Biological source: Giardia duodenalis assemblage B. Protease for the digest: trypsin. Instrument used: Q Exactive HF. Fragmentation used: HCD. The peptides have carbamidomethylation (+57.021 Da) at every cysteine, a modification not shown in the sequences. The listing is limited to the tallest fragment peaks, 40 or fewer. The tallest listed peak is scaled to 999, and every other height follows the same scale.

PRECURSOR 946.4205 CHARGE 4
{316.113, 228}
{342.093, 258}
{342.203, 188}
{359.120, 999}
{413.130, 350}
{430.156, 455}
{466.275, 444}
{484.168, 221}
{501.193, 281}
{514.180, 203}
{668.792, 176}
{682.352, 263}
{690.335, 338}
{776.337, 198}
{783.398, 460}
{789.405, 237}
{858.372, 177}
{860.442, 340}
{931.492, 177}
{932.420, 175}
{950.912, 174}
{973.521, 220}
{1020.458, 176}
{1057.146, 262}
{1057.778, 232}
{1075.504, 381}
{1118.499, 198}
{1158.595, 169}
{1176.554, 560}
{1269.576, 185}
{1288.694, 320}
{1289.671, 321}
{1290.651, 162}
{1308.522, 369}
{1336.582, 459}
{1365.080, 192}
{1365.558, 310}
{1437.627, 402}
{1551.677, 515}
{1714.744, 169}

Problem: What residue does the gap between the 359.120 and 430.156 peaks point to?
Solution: Peak-to-peak difference 71.036; matches alanine (A), residue mass 71.037.

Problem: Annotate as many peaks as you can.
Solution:
mz,ion
466.275,y3
682.352,y5
783.398,y6
1075.504,y8
1176.554,y9
1336.582,y10
668.792,y10++
1437.627,y11
1551.677,y12
776.337,y12++
1714.744,y13
950.912,y14++
1308.522,y20++
1365.080,y21++
1057.146,y25+++
1118.499,y27+++
359.120,b3
430.156,b4
501.193,b5
342.093,b3-NH3
413.130,b4-NH3
484.168,b5-NH3
316.113,int(DEA)
342.203,int(LID)

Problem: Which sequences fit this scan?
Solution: NDEAALIDLVIHCSSEDWYNTCTEYTTDYKR 0.99

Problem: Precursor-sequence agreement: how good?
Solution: Compared with the calculated m/z (946.4201), the error amounts to +0.4 ppm.

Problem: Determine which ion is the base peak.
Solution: You are looking at b3 at m/z 359.120, which corresponds to the first 3 residues (NDE), charge 1+.

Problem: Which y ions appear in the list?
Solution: y3, y5, y6, y8, y9, y10, y11, y12, y13, y14, y20, y21, y25 and y27.

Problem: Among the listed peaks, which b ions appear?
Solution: b3, b4 and b5.